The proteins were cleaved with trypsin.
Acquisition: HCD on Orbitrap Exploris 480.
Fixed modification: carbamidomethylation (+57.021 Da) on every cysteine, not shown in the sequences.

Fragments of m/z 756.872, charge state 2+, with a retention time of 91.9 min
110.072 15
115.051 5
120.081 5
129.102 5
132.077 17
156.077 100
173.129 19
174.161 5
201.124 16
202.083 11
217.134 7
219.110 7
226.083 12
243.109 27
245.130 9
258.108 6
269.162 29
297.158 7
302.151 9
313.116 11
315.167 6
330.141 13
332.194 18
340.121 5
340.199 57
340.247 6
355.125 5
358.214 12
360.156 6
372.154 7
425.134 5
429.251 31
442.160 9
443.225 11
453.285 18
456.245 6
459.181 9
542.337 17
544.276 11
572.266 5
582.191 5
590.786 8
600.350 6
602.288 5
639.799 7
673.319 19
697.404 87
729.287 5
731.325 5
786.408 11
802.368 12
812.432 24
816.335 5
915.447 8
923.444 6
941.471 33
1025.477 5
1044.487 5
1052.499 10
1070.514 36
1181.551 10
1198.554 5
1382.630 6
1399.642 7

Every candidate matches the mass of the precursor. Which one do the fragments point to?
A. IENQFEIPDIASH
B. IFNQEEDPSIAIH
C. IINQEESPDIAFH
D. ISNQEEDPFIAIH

D fits best. Matching b and y ions: 3 for A, 5 for B, 3 for C and 15 for D.

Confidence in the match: high
Peaks accounted for: imm. H 110.072; imm. F 120.081; y1 156.077; a2 173.129; b2 201.124; int. SN 202.083; int. PF-28 217.134; int. NQ 243.109; int. PF 245.130; int. QE 258.108; y2 269.162; b3-18 297.158; b3 315.167; int. SNQ 330.141; y3 340.199; int. PFI 358.214; int. DPF 360.156; int. NQE 372.154; int. PFIA 429.251; b4 443.225; y4 453.285; int. SNQE 459.181; int. PFIAI 542.337; a5 544.276; b5 572.266; y10-18^2+ 590.786; y5 600.350; y6 697.404; y7 812.432; b7 816.335; y8 941.471; y9-18 1052.499; y9 1070.514; y10-17 1181.551; y12-17 1382.630; y12 1399.642